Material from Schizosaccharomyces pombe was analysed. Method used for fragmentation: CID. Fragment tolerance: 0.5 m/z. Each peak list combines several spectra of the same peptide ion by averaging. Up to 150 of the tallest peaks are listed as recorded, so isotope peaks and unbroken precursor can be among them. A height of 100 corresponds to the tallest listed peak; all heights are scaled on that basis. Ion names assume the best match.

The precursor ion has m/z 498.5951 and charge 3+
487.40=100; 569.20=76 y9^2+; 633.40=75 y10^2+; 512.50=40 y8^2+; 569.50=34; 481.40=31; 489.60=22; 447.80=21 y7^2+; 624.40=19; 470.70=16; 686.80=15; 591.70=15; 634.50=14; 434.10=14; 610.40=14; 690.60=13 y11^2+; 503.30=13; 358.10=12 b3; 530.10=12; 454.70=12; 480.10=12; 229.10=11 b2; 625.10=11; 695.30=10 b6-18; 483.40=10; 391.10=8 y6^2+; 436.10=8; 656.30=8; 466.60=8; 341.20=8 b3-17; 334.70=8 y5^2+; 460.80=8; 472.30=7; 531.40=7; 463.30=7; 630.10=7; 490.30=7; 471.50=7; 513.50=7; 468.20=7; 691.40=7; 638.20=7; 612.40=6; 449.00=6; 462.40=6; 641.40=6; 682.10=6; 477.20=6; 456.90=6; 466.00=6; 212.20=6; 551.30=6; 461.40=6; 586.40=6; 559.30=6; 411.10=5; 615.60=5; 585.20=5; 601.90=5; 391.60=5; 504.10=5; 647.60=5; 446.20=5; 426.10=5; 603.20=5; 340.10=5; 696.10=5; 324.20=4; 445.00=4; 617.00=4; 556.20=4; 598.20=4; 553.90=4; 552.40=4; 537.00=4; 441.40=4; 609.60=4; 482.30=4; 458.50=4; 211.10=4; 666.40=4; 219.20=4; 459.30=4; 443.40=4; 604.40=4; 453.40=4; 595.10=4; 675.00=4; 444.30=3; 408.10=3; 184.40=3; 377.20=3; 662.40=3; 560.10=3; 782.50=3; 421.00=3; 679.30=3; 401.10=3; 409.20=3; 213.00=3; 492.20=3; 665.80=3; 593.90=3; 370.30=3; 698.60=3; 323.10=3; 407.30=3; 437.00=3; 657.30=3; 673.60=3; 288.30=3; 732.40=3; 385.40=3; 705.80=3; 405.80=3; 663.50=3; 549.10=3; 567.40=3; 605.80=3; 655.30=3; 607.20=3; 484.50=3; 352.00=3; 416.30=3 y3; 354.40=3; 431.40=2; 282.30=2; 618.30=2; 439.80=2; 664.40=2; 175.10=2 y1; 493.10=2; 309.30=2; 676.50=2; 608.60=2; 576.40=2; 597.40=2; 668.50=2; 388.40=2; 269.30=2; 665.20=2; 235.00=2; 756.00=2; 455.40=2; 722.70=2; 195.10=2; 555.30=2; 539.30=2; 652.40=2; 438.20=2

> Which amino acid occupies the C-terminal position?
The residue is arginine (R).

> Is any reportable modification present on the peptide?
No, none.

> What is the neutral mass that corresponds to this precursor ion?
1492.763 Da; that is (m/z − 1.00728) times 3.

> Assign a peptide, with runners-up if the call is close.
NNEIELLHDQIR, probability 99%

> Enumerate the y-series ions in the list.
y1, y3, y5, y6, y7, y8, y9, y10 and y11.

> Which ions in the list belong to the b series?
b2 and b3.

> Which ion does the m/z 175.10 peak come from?
That peak, m/z 175.10, is y1: the last residue (R), charge 1+.